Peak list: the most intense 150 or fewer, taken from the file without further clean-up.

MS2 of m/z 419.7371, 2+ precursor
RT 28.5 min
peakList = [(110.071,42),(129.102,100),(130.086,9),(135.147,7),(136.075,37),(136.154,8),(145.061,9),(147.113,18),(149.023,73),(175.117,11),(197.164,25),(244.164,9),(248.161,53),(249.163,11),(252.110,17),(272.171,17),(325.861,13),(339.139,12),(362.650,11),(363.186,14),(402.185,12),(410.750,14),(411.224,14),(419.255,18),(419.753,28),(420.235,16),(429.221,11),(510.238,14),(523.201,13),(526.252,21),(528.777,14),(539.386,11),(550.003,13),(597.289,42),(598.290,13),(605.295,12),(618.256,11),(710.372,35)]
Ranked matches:
1. KIAYDTK 99%
Mods: none
Monoisotopic mass: 837.4596 Da
Precursor error: +0.0 ppm
Share of listed intensity explained: 45%
Cleavages seen: 6 of 6
Residues whose order the peaks leave open: none
Ion assignments:
- 147.113: y1 +K
- 248.161: y2 +T
- 363.186: y3 +D
- 526.252: y4 +Y
- 597.289: y5 +A
- 710.372: y6 +I
- 129.102: y1-H2O
- 130.086: y1-NH3
- 411.224: precursor-NH3^2
- 136.075: imm. Y
- 249.163: y2 isotope
- 598.290: y5 isotope

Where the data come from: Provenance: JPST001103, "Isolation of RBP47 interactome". The sample was obtained from Arabidopsis thaliana. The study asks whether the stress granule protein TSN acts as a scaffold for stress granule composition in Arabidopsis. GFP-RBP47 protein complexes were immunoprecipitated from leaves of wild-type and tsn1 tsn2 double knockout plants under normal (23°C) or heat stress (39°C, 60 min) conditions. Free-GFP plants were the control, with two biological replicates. Conditions of this sample: material: leaf; extract: anti-GFP immunoprecipitate, on-bead tryptic digest. Digest: trypsin. MS/MS acquired on LTQ Orbitrap.